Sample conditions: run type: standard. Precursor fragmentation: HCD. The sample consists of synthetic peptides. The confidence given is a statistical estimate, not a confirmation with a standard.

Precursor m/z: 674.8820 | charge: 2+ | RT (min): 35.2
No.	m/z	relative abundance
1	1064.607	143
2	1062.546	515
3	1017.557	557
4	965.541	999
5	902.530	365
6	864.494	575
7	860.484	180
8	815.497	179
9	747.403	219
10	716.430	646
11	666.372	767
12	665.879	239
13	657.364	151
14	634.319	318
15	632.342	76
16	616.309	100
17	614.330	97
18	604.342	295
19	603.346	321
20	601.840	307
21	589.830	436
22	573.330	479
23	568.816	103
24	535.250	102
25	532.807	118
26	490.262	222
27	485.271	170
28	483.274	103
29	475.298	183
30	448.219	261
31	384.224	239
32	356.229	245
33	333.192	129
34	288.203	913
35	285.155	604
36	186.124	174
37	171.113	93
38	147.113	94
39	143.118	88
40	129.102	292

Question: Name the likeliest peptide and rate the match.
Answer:
1. GLNVTFIETRAK - 0.99

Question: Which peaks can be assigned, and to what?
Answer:
147.113: y1
475.298: y4
604.342: y5
864.494: y7
965.541: y8
483.274: y8^2
1064.607: y9
532.807: y9^2
589.830: y10^2
171.113: b2
285.155: b3
384.224: b4
485.271: b5
632.342: b6
129.102: y1-18
614.330: b6-18
143.118: a2
356.229: a4
665.879: precursor-18^2
666.372: precursor-17^2
Probably co-isolated: FGKDSVILSDIR (2+), giving y2 288.203, b3 333.192, b4 448.219, y4 490.262, b5 535.250, y5 603.346, b6 634.319, y6 716.430, b7 747.403, y7 815.497, b8 860.484, y8 902.530, y9 1017.557, b10 1062.546